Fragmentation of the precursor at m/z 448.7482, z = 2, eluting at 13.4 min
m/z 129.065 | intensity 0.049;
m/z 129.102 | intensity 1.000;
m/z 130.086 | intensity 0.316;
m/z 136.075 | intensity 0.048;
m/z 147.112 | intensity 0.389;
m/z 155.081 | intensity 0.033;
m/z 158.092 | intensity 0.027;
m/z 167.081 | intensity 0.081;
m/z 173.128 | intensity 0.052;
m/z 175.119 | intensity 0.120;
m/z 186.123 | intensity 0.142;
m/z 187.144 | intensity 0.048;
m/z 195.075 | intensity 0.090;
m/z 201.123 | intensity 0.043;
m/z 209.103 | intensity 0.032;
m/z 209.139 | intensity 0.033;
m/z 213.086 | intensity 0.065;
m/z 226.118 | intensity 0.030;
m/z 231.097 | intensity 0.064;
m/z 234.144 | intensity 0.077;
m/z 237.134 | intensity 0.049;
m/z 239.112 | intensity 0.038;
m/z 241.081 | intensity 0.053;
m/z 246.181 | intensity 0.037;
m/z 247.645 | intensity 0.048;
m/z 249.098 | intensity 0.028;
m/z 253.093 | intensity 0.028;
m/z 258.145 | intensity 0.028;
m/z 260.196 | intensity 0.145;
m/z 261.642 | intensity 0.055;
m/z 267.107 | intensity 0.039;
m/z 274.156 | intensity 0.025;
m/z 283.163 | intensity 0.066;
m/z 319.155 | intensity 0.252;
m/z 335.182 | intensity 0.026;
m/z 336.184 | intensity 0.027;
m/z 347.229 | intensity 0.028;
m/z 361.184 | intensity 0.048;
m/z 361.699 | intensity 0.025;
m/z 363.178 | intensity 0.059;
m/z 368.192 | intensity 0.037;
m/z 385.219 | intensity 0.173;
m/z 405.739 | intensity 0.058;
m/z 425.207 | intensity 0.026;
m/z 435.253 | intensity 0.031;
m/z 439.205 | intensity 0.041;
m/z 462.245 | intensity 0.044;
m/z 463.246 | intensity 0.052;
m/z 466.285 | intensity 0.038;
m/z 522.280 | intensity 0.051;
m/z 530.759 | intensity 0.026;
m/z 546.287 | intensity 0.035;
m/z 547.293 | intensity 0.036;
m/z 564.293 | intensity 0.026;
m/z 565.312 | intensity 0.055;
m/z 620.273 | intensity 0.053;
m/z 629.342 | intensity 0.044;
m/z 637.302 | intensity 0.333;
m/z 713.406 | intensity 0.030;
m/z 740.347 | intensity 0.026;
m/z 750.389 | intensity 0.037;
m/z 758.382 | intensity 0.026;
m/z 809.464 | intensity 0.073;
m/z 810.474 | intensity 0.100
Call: RLDHDLK
Certainty: 0.98
Precursor mass error: -6.4 ppm | Cleavages seen: 4 of 6 | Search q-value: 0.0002 | Taxon: Mus musculus | Stretches of unproven order: R1-D3
Annotated peaks:
* 129.10 = y1-H2O
* 130.09 = y1-NH3
* 147.11 = y1
* 260.20 = y2
* 261.64 = b4 2+
* 319.16 = b5 2+
* 368.19 = b3-NH3
* 385.22 = b3
* 522.28 = b4
* 620.27 = b5-NH3
* 637.30 = b5
* 750.39 = b6

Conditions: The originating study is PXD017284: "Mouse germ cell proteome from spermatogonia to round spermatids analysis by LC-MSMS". Material from Mus musculus was analysed. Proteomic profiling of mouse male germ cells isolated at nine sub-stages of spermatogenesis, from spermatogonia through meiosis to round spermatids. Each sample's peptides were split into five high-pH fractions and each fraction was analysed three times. Sample details: material: male germ cells; time: round spermatids; fraction: fraction 1. Proteins were subjected to digestion with trypsin. Fragmentation by HCD; spectra measured on Q Exactive HF.